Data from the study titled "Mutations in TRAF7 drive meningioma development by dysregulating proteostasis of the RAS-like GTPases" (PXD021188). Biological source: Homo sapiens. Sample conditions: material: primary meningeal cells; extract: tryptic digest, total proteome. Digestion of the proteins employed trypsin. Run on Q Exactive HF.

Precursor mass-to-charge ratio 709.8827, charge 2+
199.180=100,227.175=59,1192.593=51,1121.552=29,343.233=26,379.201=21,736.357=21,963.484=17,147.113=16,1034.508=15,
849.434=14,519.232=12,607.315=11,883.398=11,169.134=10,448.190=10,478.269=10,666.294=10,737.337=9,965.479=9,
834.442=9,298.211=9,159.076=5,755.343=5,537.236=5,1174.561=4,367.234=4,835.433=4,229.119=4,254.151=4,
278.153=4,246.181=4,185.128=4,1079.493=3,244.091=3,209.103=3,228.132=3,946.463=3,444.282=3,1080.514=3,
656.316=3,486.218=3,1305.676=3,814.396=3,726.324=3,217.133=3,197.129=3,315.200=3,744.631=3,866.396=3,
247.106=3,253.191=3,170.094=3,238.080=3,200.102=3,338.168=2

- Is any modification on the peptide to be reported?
  Negative.

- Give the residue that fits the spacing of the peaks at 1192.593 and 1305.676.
  The two peaks differ by 113.083; this matches leucine or isoleucine (L/I), residue mass 113.084.

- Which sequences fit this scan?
  LLASANLEEVTMK (confidence 99%)

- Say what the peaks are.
  199.180 a2, 227.175 b2, 1192.593 y11, 1121.552 y10, 379.201 y3, 736.357 y6, 963.484 y8, 147.113 y1, 1034.508 y9, 849.434 y7, 607.315 y5, 478.269 y4, 298.211 b3, 159.076 int(AS), 1174.561 y11-18, 367.234 b4-18, 229.119 int(EV), 278.153 y2, 185.128 int(LA), 228.132 int(NL), 946.463 y8-17, 486.218 int(NLEE), 1305.676 y12

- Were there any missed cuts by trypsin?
  No, none.